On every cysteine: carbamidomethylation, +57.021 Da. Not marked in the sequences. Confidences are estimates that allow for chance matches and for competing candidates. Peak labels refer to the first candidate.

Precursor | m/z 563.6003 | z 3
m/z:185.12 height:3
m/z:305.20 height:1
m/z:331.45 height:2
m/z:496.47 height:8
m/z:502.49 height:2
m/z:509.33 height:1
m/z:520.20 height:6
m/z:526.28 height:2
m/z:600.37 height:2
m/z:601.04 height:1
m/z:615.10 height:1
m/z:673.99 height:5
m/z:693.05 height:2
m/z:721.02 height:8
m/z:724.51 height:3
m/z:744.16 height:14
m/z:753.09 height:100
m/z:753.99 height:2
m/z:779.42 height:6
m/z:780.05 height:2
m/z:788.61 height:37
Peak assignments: y3+ +ASK 305.20, y10++ 600.37, y11++ +M(ox) 673.99, y12++ +T 724.51, y13++ +G 753.09, y14++ +A 788.61, b2+ +IA 185.12, y13-H2O++ 744.16, y14-H2O++ 779.42
Putative peptide: IAGTM(ox)YMDEIKDASK [70%]; else IAGTMYM(ox)DEIKDASK [25%]
Precursor neutral mass: 1687.779 Da

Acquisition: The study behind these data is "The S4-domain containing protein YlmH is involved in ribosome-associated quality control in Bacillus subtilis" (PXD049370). Species sampled: Bacillus subtilis subsp. subtilis str. 168. Experimental condition: strain: 168; material: cells; medium: LB; extract: anti-FLAG affinity pull-down, in-gel tryptic digest. Protease for the digest: trypsin. The instrument in this experiment was Q Exactive Plus. Fragment m/z values are accurate only to about 0.5.